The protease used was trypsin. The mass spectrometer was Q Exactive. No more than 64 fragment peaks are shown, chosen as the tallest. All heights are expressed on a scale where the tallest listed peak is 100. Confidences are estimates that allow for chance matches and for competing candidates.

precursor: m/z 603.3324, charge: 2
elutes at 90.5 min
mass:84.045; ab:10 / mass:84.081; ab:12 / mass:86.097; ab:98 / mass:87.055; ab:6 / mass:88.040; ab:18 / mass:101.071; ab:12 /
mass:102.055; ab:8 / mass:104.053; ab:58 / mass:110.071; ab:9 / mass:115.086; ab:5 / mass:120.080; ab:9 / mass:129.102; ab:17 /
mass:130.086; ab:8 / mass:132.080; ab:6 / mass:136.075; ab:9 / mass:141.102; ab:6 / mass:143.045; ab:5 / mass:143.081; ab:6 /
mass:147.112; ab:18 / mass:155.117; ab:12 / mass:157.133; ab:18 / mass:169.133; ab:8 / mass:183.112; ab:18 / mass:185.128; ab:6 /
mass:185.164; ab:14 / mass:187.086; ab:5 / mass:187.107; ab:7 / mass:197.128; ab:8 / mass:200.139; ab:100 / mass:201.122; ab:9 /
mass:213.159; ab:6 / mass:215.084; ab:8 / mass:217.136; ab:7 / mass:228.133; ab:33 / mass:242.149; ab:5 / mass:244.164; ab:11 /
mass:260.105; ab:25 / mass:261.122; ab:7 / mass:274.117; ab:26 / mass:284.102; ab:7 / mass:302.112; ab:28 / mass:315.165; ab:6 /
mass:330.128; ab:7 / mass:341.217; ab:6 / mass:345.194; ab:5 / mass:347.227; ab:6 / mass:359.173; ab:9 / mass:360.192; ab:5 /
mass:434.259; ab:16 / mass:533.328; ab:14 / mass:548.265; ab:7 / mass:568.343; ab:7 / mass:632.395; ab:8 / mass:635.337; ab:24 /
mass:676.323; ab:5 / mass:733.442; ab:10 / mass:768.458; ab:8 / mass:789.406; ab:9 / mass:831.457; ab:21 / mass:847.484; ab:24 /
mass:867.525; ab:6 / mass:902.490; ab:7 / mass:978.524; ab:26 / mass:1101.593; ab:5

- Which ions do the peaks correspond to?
  y1	147.112
y3	347.227
y4	434.259
y5	533.328
y6	632.395
y7	733.442
y8	847.484
y9	978.524
b2	228.133
b3	359.173
y1-18	129.102
y1-17	130.086
a1	87.055
a2	200.139
internal TV-18	183.112
internal VS	187.107
internal TV	201.122
internal NTV	315.165
imm. K-17	84.081
imm. L/I	86.097
imm. M	104.053

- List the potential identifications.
  NLMNTVVSTVK
Match probability: 0.99